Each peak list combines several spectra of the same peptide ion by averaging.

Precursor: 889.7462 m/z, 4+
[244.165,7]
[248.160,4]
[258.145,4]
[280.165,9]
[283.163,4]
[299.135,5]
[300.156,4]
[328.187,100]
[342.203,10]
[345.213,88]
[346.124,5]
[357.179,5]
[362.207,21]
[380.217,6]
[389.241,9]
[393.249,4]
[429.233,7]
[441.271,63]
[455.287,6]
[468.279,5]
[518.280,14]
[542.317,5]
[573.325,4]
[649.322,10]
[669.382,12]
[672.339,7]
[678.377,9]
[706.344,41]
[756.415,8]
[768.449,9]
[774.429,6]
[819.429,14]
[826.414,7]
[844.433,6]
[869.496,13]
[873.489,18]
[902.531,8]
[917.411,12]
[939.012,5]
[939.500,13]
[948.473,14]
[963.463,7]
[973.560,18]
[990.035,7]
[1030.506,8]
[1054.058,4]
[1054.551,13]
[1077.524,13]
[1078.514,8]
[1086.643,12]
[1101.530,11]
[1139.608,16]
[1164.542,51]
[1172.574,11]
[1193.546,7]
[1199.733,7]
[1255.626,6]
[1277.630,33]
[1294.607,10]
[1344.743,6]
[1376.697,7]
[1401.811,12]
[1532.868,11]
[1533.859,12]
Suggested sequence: DVLLLDVTPLSLGIETMGGVMTTLIAKNTTIPTK, probability 99%
Modified residues: none; Calculated mass: 3554.9555 Da; Matched intensity: 51%; Source protein: Chaperone protein DnaK (dnaK, P0A6Y8); Position in protein: 388-421; Protein's organism: Escherichia coli
Matched peaks:
328.19 b3
345.21 y3
441.27 b4
873.49 y17++
973.56 y9
869.50 b8
1401.81 y13
1086.64 y10
669.38 b6
1533.86 y14 iso1
1532.87 y14
342.20 internal LLD
768.45 b7
756.42 y7-H2O
902.53 y8
1199.73 y11
429.23 internal LDVT
774.43 y7
455.29 internal LLLD
542.32 y5-NH3
468.28 internal PLSLG
939.01 y18++
258.15 internal SLG
300.16 internal GIE
248.16 y2
1054.06 y20++

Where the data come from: This sample is of Escherichia coli origin. Note that fragmentation was by HCD.